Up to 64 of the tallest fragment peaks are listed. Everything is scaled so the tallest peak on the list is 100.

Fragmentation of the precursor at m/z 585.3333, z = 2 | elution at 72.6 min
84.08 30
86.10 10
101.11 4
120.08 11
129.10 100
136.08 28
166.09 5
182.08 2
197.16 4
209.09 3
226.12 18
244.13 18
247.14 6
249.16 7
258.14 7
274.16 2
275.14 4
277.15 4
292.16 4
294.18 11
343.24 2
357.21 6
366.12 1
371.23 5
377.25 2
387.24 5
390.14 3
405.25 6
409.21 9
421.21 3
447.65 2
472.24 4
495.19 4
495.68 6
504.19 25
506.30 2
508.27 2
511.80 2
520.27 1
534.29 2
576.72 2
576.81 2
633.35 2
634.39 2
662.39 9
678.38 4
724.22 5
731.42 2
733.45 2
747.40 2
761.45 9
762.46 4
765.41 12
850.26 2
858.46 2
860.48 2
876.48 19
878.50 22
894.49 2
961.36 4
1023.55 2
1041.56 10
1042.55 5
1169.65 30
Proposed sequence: KYLSGLVDKF
Confidence: 99%
Next best: none close
Mods: none | Elemental formula: C56H88N12O15 | Calculated monoisotopic mass: 1168.6492 Da | Precursor mass error: +2.4 ppm | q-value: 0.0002 | Source protein: Phosphatidylinositol 4-kinase alpha (PI4KA, P42356) | Species: Homo sapiens | Order not fixed by the main ion series: G5-L6
Peak assignments: 1169.65 -> parent; 136.08 -> Imm-Y; 878.50 -> y8; 876.48 -> b8; 765.41 -> y7; 120.08 -> Imm-F; 294.18 -> y2; 1041.56 -> y9; 86.10 -> Imm-L/I; 662.39 -> b6; 409.21 -> y3; 761.45 -> b7; 258.14 -> internal-LSG; 357.21 -> internal-SGLV; 405.25 -> b3; 166.09 -> y1; 371.23 -> internal-LSGL; 387.24 -> b3-H2O; 275.14 -> b2-NH3; 678.38 -> y6; 277.15 -> y2-NH3; 101.11 -> a1; 292.16 -> b2; 421.21 -> internal-YLSG; 274.16 -> b2-H2O; 508.27 -> y4; 634.39 -> a6; 858.46 -> b8-H2O; 576.81 -> parent-NH3(2+); 747.40 -> y7-H2O; 860.48 -> y8-H2O; 377.25 -> a3; 1023.55 -> y9-H2O

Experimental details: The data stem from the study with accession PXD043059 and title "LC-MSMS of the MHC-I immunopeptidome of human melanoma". Species: Homo sapiens. Sample details: extract: MHC class I immunoprecipitated peptides. Enzyme field: none; sample not digested. Mass spectrometer: orbitrap.